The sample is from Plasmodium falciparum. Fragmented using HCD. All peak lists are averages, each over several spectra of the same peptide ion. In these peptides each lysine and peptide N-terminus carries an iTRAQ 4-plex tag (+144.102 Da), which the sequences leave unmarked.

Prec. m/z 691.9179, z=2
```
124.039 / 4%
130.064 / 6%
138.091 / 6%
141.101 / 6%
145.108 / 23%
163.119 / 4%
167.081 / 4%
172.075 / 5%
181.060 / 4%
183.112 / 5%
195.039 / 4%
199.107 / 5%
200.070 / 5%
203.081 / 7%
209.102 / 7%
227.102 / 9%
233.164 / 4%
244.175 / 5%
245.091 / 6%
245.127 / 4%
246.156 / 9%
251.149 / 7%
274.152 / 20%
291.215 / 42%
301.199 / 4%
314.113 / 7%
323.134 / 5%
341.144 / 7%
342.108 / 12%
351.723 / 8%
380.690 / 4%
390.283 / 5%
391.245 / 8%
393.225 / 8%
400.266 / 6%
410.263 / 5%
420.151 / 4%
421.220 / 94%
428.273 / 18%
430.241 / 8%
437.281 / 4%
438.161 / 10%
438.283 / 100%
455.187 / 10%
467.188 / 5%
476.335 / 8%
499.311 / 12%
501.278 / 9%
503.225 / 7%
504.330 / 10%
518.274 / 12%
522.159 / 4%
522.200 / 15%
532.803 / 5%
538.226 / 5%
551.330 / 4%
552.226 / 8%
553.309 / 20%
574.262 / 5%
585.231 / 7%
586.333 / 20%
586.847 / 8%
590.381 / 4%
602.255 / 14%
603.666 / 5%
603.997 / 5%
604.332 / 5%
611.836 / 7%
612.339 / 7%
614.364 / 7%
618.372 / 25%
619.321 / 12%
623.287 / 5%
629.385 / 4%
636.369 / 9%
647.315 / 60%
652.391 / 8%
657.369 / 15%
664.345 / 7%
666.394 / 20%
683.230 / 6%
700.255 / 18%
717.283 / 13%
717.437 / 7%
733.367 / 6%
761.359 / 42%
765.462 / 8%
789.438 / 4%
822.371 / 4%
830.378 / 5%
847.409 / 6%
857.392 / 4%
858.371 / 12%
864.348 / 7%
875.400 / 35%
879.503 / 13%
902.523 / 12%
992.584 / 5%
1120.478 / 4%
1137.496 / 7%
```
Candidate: VFINVLDFK 99%
Formula: C62[13C]6H107N13[15N]2O15
Calculated monoisotopic mass: 1381.8213 Da
Explained intensity: 26%
Bonds covered: 8 of 8
Order not fixed by the main ion series: none
Ions assigned: whole tag (145.108) | b1 (244.175) | y1 (291.215) | b2 (391.245) | y2 (438.283) | a3 (476.335) | b3 (504.330) | y3 (553.309) | a4 (590.381) | b4 (618.372) | y4 (666.394) | b5 (717.437) | y5 (765.462) | y6 (879.503) | y7 (992.584)